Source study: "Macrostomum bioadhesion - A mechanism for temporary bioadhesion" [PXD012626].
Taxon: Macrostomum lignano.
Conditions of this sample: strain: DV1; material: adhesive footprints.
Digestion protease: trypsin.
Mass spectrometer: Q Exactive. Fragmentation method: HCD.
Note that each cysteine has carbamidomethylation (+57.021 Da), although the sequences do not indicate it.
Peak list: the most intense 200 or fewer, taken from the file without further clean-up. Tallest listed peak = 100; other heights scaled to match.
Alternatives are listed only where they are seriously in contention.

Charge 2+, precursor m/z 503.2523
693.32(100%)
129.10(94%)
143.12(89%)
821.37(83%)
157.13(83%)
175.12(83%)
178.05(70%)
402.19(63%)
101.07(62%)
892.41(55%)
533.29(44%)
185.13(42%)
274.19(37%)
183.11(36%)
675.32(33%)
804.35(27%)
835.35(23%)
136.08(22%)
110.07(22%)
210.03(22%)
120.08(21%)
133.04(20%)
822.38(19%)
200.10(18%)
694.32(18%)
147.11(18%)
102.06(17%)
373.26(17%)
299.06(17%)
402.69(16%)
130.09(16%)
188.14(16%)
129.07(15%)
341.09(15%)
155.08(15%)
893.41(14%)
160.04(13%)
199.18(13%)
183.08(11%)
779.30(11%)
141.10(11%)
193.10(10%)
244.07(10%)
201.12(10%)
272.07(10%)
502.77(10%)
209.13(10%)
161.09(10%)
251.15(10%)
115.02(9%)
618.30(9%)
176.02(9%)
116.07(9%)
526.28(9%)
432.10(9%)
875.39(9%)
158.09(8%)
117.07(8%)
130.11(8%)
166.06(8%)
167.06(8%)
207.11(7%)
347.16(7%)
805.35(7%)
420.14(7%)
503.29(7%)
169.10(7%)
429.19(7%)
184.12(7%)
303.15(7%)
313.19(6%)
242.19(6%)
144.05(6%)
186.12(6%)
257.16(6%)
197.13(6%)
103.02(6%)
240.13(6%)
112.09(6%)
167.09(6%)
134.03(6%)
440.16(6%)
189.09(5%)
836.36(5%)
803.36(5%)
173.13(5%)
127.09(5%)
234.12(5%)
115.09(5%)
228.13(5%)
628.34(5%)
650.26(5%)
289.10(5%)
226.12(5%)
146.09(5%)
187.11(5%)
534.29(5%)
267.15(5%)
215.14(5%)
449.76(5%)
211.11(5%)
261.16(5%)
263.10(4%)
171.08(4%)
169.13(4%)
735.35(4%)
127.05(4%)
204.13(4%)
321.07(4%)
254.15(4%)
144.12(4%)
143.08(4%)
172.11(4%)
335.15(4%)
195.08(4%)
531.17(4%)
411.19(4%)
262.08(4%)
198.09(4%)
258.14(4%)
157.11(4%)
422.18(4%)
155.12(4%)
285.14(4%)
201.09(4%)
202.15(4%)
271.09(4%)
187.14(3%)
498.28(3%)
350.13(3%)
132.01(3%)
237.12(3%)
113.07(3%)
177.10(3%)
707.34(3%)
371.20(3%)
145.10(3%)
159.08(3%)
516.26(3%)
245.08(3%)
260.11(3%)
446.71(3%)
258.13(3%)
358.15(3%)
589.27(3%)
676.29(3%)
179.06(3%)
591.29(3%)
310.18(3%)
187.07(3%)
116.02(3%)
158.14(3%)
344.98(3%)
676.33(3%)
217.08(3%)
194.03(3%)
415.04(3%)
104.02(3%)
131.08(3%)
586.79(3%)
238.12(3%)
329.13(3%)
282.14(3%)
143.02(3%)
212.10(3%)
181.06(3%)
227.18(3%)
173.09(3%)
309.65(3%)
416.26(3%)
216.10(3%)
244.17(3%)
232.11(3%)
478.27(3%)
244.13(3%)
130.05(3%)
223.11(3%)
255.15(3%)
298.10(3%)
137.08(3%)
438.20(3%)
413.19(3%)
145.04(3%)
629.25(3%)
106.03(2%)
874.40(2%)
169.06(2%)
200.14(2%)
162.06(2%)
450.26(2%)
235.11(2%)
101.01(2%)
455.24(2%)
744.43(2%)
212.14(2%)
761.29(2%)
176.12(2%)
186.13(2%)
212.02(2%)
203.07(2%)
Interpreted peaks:
- imm Q, 101.07
- imm R-NH3, 112.09
- imm C(cam), 133.04
- y1-H2O, 157.11
- a2, 157.13
- y1-NH3, 158.09
- a2 13C, 158.14
- y1, 175.12
- y1 13C, 176.12
- b2, 185.13
- b2 13C, 186.13
- y2-NH3, 257.16
- y4++, 267.15
- y2, 274.19
- b3, 313.19
- y5++, 347.16
- y3, 373.26
- y6++, 411.19
- int(CCV), 420.14
- y7-NH3++, 438.20
- y7++, 446.71
- y4-NH3, 516.26
- y4, 533.29
- y4 13C, 534.29
- y5-NH3, 676.29
- y5, 693.32
- y5 13C, 694.32
- y6-NH3, 804.35
- y6-NH3 13C, 805.35
- y6, 821.37
- y6 13C, 822.38
- y7-NH3, 875.39
- y7, 892.41
- y7 13C, 893.41
Potential peptides:
1. LAQCCVVR	very strong, 99%
Modifications: only the fixed ones | Molecular formula: C40H72N14O12S2 | Bonds covered: 7 of 7 | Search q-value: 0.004